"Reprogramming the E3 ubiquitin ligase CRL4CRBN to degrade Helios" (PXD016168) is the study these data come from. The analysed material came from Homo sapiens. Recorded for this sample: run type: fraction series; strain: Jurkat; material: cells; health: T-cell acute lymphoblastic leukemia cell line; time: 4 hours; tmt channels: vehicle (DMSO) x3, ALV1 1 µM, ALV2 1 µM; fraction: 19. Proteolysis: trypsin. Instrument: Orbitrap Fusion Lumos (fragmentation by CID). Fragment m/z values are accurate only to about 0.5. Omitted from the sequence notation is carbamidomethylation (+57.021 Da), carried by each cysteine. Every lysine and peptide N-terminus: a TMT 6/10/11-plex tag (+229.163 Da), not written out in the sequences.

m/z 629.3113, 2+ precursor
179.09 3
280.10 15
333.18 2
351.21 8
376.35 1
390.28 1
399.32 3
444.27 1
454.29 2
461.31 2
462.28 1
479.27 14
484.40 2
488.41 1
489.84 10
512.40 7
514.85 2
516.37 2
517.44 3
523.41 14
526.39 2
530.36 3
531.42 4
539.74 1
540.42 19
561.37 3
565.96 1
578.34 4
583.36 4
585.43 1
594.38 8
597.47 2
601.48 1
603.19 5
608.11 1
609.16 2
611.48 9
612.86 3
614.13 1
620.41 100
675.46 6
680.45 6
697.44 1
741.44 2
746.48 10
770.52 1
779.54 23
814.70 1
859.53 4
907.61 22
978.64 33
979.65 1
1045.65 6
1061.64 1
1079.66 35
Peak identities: 179.09 = y1 +C, 280.10 = y2 +T, 351.21 = y3 +A, 479.27 = y4 +Q, 578.34 = y5 +V, 517.44 = b2 +TW, 680.45 = b3 +Y, 779.54 = b4 +V, 907.61 = b5 +Q, 978.64 = b6 +A, 1079.66 = b7 +T, 333.18 = y3-H2O, 461.31 = y4-H2O, 561.37 = y5-NH3, 1061.64 = b7-H2O, 620.41 = prec-H2O++, 979.65 = b6 isotope
Rank 1: TWYVQATC - 99%
Mods: only the fixed ones | Chemical formula: C54[13C]4H85N12[15N]O16S | Bond coverage: 6 of 7 | Peptide ends: one end was not made by the enzyme | Residues the ladder does not order: T1-W2